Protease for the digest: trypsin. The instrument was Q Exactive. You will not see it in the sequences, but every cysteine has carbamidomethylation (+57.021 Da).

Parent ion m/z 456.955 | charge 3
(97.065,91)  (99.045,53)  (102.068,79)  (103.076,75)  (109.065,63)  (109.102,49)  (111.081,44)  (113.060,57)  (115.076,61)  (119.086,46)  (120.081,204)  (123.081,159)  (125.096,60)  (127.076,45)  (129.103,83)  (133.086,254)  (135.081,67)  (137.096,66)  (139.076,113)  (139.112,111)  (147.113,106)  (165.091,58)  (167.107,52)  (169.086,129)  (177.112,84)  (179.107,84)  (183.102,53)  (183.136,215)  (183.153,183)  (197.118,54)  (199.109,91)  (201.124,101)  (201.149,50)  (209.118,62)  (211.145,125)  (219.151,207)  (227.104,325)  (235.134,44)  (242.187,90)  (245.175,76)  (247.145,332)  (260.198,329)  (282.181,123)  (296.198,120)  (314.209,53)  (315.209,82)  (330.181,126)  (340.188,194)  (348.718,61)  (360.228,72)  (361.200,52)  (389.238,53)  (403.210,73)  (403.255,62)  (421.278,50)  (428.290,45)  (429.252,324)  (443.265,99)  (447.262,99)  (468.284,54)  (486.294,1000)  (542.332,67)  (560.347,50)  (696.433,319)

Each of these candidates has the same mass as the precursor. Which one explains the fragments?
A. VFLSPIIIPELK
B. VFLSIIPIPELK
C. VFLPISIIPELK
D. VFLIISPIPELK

B
b and y ions matched in the spectrum: 7 for A, 10 for B, 6 for C and 8 for D.

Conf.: 0.99
Marked peaks: imm(F) 120.081 | y1-H2O 129.103 | y1 147.113 | internal PE-CO 199.109 | internal LS 201.124 | internal IP 211.145 | a2 219.151 | internal PE 227.104 | y2-H2O 242.187 | b2 247.145 | y2 260.198 | internal LSI-H2O 296.198 | internal LSI 314.209 | internal IPE 340.188 | y6^2+ 348.718 | b3 360.228 | y3 389.238 | b4-H2O 429.252 | b4 447.262 | y4-H2O 468.284 | y4 486.294 | b5-H2O 542.332 | b5 560.347 | y6 696.433